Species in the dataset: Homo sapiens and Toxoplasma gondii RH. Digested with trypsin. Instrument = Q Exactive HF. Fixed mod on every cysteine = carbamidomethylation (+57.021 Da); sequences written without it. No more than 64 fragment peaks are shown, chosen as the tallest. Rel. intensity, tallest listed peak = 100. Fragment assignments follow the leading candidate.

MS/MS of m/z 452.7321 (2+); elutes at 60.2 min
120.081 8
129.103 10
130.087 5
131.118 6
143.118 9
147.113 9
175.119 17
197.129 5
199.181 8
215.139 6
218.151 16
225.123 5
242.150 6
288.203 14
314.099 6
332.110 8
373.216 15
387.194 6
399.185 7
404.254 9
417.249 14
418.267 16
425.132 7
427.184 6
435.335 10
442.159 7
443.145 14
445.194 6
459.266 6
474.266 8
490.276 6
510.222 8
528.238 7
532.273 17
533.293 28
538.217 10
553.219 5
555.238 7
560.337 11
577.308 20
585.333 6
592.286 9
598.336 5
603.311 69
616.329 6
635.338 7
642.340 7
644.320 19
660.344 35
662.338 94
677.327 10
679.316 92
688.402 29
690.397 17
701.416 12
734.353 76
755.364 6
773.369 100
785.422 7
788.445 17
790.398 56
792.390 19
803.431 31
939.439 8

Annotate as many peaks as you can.
  175.119 y1 +R
  288.203 y2 +I
  417.249 y3 +E
  532.273 y4 +D
  603.311 y5 +A
  734.353 y6 +M
  143.118 a2

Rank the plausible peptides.
GLMADEIR
Posterior probability: 99%

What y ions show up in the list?
y1, y2, y3, y4, y5 and y6.

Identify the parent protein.
Cytochrome p450 superfamily protein (BN1205_100900, A0A125YN28, Toxoplasma gondii), residues 348 to 355.